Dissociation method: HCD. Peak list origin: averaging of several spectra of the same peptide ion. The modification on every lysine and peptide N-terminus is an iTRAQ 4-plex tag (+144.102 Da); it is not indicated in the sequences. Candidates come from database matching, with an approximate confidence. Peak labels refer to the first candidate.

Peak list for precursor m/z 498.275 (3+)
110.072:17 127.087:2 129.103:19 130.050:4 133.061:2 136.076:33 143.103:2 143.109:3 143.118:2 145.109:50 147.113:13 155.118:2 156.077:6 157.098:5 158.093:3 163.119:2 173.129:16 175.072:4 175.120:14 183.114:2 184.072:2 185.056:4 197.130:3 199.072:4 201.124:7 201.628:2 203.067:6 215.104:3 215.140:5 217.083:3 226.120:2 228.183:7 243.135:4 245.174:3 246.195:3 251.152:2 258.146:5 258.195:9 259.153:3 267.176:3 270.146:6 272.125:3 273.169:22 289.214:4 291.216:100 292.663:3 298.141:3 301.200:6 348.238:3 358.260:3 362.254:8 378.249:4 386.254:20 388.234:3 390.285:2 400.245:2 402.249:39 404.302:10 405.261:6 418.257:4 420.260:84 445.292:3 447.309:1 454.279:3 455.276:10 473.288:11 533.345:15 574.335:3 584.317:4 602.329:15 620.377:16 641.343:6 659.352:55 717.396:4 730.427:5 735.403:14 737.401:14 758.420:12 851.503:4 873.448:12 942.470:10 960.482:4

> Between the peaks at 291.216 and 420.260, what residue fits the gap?
The residue matching the gap of 129.044 is glutamate (E), residue mass 129.043.

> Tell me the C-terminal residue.
Lysine (K)

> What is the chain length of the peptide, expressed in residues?
It has 11 residues.

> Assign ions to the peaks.
- y1 +K, 291.216
- y2 +E, 420.260
- y3 +I, 533.345
- y3++, 267.176
- y4 +S, 620.377
- y5 +D, 735.403
- b1 +Q, 273.169
- b2 +L, 386.254
- b3 +S, 473.288
- b4 +E, 602.329
- b5 +G, 659.352
- b6 +V, 758.420
- b7 +D, 873.448
- b8 +S, 960.482
- y2-H2O, 402.249
- y2-H2O++, 201.628
- y5-H2O, 717.396
- b3-H2O, 455.276
- b4-H2O, 584.317
- b5-H2O, 641.343
- b8-H2O, 942.470
- a1, 245.174
- a2, 358.260
- a3, 445.292
- a4, 574.335
- a6, 730.427
- GV-CO internal, 129.103
- GV internal, 157.098
- LS-CO internal, 173.129
- DS-CO internal, 175.072
- LS-H2O internal, 183.114
- DS-H2O internal, 185.056
- SE-H2O internal, 199.072
- LS internal, 201.124
- DS internal, 203.067
- VD internal, 215.104
- IE-CO internal, 215.140
- SE internal, 217.083
- IE internal, 243.135
- GVD internal, 272.125
- whole tag, 145.109

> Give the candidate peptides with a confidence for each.
QLSEGVDSIEK
Conf.: very strong
Other contenders: none in contention

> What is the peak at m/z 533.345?
Peak m/z 533.345 -> y3: the last 3 residues (IEK), charge 1+.

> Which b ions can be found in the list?
b1, b2, b3, b4, b5, b6, b7 and b8.

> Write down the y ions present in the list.
y1, y2, y3, y4 and y5.